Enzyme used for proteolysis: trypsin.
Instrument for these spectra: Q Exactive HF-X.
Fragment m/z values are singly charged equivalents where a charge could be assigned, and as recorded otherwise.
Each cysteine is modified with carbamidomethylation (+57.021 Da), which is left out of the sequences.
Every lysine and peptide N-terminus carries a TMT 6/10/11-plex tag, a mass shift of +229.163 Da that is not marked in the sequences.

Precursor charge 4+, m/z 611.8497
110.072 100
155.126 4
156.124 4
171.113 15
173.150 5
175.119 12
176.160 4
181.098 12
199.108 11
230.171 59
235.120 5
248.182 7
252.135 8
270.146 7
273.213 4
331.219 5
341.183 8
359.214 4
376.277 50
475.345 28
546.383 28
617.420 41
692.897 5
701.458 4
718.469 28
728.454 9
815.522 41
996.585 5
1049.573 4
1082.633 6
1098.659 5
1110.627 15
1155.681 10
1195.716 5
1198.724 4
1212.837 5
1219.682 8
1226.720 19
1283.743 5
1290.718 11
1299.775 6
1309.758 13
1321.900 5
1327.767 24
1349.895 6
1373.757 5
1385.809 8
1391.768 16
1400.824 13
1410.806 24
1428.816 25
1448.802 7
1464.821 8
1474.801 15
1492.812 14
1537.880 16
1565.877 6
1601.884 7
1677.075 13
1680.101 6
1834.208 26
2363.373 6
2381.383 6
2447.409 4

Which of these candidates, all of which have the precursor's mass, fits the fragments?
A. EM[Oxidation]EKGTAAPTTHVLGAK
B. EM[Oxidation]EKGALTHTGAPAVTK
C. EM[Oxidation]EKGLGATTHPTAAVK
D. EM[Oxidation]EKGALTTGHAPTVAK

C, which is EM[Oxidation]EKGLGATTHPTAAVK. A count of matched b and y ions gives 4 for A, 5 for B, 12 for C and 7 for D.

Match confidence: very high
Assignments:
376.28,y1
475.35,y2
546.38,y3
617.42,y4
718.47,y5
815.52,y6
359.21,b1
1049.57,b5
1219.68,b7
1290.72,b8
1391.77,b9
1492.81,b10
1098.66,b6-64
1155.68,b7-64
1226.72,b8-64
1327.77,b9-64
1373.76,b9-18
1428.82,b10-64
1474.80,b10-18
1565.88,b11-64
331.22,a1
1464.82,a10
171.11,internal GL
181.10,internal PT-18
199.11,internal PT
235.12,internal HP
252.14,internal PTA-18
270.15,internal PTA
341.18,internal PTAA
110.07,imm. H
230.17,intact tag